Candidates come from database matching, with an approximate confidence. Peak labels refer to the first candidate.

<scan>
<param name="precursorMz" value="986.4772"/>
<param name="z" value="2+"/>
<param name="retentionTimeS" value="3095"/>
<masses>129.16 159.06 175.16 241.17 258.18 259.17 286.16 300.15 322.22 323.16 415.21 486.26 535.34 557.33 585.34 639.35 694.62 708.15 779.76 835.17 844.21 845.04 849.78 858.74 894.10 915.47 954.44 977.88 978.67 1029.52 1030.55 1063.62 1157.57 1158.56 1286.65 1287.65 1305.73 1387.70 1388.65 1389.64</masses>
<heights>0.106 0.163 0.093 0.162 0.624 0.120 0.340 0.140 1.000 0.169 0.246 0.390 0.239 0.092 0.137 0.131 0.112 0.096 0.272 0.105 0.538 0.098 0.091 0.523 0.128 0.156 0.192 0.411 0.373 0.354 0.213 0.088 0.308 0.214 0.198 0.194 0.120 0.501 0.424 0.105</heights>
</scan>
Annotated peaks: {"y1+": 175.16, "y2+": 322.22, "y5+": 639.35, "y7+": 915.47, "y8+": 1029.52, "y9+": 1157.57, "y10+": 1286.65, "y11+": 1387.70, "y11++": 694.62, "y14++": 844.21, "b2+": 286.16, "b3+": 415.21, "b4+": 486.26, "b5+": 585.34, "a2+": 258.18, "a5+": 557.33, "precursor-H2O++": 977.88, "y8+ isotope": 1030.55, "y9+ isotope": 1158.56, "y10+ isotope": 1287.65, "y11+ isotope": 1388.65}
Candidate peptides:
#1 WVEAVTEKNFETTDFR: 99%
Modified residues: none
Molecular formula: C89H130N22O29
Theoretical neutral mass: 1970.9374 Da
Precursor mass error: +1.2 ppm
Explained intensity: 67%
Backbone bonds with an ion: 11 of 15
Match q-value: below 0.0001
Protein match: LIM domain only 7 (Lmo7, A0AAQ4VMW3)
Organism: Mus musculus
Residues the ladder does not order: W1-V2, F10-E11, T12-D14

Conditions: The specimen is from Mus musculus. Recorded for this sample: strain: TX1072 female embryonic stem cell line or derived clone; material: embryonic stem cell nuclear extract; extract: anti-FLAG immunoprecipitation, on-bead digest. Proteolysis was carried out with trypsin. Spectra were acquired by HCD fragmentation; the instrument was Orbitrap Fusion. Fragment tolerance: 0.5 m/z.